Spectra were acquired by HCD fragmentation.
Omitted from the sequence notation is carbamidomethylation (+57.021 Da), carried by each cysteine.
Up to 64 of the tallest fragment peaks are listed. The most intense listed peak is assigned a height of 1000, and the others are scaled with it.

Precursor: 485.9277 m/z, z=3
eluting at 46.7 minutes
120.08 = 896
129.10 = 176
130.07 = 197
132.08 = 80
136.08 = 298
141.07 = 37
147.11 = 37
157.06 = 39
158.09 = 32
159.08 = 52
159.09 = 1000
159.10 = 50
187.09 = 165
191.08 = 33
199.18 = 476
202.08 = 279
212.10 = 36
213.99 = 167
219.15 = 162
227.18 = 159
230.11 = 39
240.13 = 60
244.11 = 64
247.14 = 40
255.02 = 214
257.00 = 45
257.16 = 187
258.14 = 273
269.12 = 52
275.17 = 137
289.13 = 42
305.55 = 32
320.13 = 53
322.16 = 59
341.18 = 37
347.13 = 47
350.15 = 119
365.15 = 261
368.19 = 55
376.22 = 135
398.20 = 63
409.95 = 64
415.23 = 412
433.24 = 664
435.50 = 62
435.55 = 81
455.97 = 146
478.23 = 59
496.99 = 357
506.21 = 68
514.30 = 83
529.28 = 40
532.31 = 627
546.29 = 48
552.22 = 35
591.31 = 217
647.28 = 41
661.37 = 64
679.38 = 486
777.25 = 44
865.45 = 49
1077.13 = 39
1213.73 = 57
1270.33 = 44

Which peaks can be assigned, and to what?
120.08 imm F, 129.10 y1-H2O, 136.08 imm Y, 147.11 y1, 159.09 imm W, 199.18 a2, 202.08 int(SN), 212.10 int(TQ-H2O), 219.15 int(FV-CO), 227.18 b2, 230.11 int(TQ), 247.14 int(FV), 257.16 y2-H2O, 258.14 y2-NH3, 275.17 y2, 322.16 int(YW-CO), 347.13 int(SNY-H2O), 350.15 int(YW), 365.15 int(SNY), 376.22 y3, 415.23 y4-H2O, 433.24 y4, 514.30 y5-H2O, 532.31 y5, 591.31 b5, 661.37 y6-H2O, 679.38 y6, 865.45 y7

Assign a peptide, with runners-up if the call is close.
LLSNYWFVGTQK
ID confidence: 0.99

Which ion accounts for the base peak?
What appears at m/z 159.09 is imm W, namely the immonium ion of tryptophan.